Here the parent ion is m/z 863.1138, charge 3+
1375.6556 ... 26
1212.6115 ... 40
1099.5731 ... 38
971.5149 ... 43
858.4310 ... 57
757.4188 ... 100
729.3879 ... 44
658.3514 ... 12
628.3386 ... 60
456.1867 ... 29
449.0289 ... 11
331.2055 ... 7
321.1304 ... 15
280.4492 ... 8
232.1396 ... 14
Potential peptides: {"RLEASTVPWGDYLQLETPAEVGR": "confident, 99%"}
Mods: none
Formula: C115H179N31O37
Monoisotopic mass: 2586.3078 Da
Intensity explained: 85%
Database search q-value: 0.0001
Protein: Pre-mRNA-splicing helicase BRR2 (BRR2, P32639)
Protein's organism: Saccharomyces cerevisiae
Neutral mass: 2586.320 Da
Peak annotations: 232.1396 y2, 331.2055 y3, 456.1867 int(PWGD), 628.3386 y6, 658.3514 b6, 729.3879 y7, 757.4188 b7, 858.4310 y8, 971.5149 y9, 1099.5731 y10, 1375.6556 b12

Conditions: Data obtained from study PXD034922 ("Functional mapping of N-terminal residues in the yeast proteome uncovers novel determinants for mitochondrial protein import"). The sample originates from Saccharomyces cerevisiae. Digest: trypsin. The peptide ions were fragmented by HCD; the mass spectrometer was Q Exactive.